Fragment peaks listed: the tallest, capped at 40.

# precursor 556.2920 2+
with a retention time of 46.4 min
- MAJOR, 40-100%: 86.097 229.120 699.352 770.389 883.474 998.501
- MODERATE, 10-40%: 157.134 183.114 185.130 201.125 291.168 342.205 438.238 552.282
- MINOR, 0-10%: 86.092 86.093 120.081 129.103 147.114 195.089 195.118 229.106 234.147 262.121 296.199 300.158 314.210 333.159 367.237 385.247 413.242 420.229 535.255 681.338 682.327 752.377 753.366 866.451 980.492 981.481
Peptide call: LDLAFNFGSK
Estimated confidence: 99%
Molecular formula: C52H78N12O15
Matched intensity: 93%
Fragment ions: 86.097 = Imm-L/I | 120.081 = Imm-F | 129.103 = y1-H2O | 147.114 = y1 | 157.134 = internal-LA-CO | 185.130 = internal-LA | 201.125 = a2 | 229.120 = b2 | 234.147 = y2 | 262.121 = internal-FN | 291.168 = y3 | 300.158 = internal-DLA | 314.210 = a3 | 333.159 = internal-AFN | 342.205 = b3 | 385.247 = a4 | 413.242 = b4 | 420.229 = y4-H2O | 438.238 = y4 | 535.255 = y5-NH3 | 552.282 = y5 | 681.338 = y6-H2O | 682.327 = y6-NH3 | 699.352 = y6 | 752.377 = y7-H2O | 753.366 = y7-NH3 | 770.389 = y7 | 866.451 = y8-NH3 | 883.474 = y8 | 980.492 = y9-H2O | 981.481 = y9-NH3 | 998.501 = y9

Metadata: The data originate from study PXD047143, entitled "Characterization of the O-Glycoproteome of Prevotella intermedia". Biological source: Prevotella intermedia ATCC 25611 = DSM 20706. The sample: strain: ATCC 25611. The protease used was trypsin. MS used: Orbitrap Fusion Lumos.